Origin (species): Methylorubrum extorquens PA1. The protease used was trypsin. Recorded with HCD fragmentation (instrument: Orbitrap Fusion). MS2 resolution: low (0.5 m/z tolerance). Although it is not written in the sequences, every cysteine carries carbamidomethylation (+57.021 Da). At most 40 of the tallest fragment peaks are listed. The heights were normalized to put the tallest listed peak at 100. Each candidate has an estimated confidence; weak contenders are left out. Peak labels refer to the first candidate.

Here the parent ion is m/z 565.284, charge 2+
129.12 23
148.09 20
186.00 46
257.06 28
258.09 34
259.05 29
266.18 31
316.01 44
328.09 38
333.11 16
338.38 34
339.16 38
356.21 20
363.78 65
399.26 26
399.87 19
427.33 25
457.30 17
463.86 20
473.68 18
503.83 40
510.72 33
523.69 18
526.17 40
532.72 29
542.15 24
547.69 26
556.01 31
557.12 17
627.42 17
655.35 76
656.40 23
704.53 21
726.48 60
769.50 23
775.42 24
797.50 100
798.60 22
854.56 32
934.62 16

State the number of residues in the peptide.
Peptide length = 12 residues.

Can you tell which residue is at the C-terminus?
Glutamate (E).

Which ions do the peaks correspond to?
[(148.09, "y1 +E"), (333.11, "y3 +GQ"), (356.21, "b4"), (427.33, "b5 +A"), (655.35, "b7 +VE"), (726.48, "b8 +A"), (363.78, "b8^2"), (797.50, "b9 +A"), (854.56, "b10 +G"), (457.30, "y5-H2O"), (339.16, "b4-NH3"), (129.12, "a1"), (627.42, "a7"), (769.50, "a9"), (399.26, "a5 or b9^2"), (556.01, "parent-H2O^2"), (656.40, "b7+i"), (798.60, "b9+i")]

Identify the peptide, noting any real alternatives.
RAGAAVEAAGQE
Posterior probability: 99%

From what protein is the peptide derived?
3'(2'),5'-bisphosphate nucleotidase CysQ (KEC54_08815, A0AAX3WJB3), residues 296 to 307.

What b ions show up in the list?
b4, b5, b7, b8, b9 and b10.

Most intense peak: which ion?
The signal at m/z 797.50 corresponds to b9, namely the first 9 residues (RAGAAVEAA), charge 1+.